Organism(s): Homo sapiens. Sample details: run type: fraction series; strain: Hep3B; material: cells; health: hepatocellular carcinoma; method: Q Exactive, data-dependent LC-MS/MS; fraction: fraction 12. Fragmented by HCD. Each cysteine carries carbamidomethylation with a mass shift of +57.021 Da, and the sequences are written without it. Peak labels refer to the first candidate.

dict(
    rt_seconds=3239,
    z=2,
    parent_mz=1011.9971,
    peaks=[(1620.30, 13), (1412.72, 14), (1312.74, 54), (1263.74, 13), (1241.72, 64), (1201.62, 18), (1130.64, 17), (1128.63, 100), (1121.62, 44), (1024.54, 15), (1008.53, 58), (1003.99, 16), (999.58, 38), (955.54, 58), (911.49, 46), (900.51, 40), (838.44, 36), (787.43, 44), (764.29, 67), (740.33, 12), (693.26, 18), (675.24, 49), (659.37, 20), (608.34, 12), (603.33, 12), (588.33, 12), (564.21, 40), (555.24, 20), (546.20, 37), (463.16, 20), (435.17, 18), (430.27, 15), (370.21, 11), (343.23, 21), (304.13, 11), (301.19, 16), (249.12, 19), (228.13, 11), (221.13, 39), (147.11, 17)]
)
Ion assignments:
  147.11 y1 +K
  343.23 y3 +PV
  430.27 y4 +S
  588.33 y6 +AS
  659.37 y7 +A
  787.43 y8 +Q
  900.51 y9 +I
  999.58 y10 +V
  1128.63 y11 +E
  1241.72 y12 +I
  1312.74 y13 +A
  463.16 b4-18
  564.21 b5-18
  693.26 b6-18
  764.29 b7-18
Proposed peptide: Q(+0.98)MGYTEAIEVIQAASSPVK
P(correct): 0.80
Competing matches: QMGYTEAIEVIQAASSPVK at M+1 0.10
A deamidated peptide is hard to tell from a heavier isotope of the unmodified one.
Source protein: Nuclear factor NF-kappa-B p105 subunit (NFKB1, P19838)
Species: Homo sapiens